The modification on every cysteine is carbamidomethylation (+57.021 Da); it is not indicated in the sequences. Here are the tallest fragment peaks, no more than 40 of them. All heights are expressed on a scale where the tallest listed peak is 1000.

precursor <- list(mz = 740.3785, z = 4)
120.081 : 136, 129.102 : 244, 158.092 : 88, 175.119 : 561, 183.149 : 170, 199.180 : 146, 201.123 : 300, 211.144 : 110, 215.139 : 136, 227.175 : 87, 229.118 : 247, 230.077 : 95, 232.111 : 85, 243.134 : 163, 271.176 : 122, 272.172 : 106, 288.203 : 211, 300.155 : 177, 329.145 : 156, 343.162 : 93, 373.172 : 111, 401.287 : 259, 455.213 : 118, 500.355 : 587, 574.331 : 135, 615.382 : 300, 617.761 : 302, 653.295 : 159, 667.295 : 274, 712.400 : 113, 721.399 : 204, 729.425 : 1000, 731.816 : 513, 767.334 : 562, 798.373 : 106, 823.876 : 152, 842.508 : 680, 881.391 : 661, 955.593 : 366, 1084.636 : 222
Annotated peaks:
729.425 → y6
842.508 → y7
881.391 → b15++
500.355 → y4
767.334 → b13++
175.119 → y1
731.816 → b12++
955.593 → y8
617.761 → b10++
615.382 → y5
201.123 → int VE-CO
667.295 → b11++
401.287 → y3
229.118 → int VE
1084.636 → y9
288.203 → y2
300.155 → int VEA
243.134 → int IE
329.145 → int NDV
823.876 → b14++
199.180 → int LL-CO
120.081 → immonium F
215.139 → int IE-CO
271.176 → y2-NH3
712.400 → y6-NH3
373.172 → b3
798.373 → b7
230.077 → int ND
343.162 → int LND
158.092 → y1-NH3
227.175 → int LL
Peptide matches:
  KEDGRPDFECVEALDIELLNDVLLR, very high, 99%
Modifications: only the fixed ones; Elemental formula: C128H208N34O44S; Theoretical neutral mass: 2957.4804 Da; Error: +1.5 ppm; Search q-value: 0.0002; Precursor neutral mass: 2957.485 Da

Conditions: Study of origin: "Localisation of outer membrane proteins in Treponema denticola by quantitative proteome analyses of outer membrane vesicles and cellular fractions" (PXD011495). The analysed material came from Treponema denticola ATCC 35405. Recorded for this sample: strain: ATCC 35405. The protease here was trypsin. The mass spectrometer used for acquisition was Q Exactive.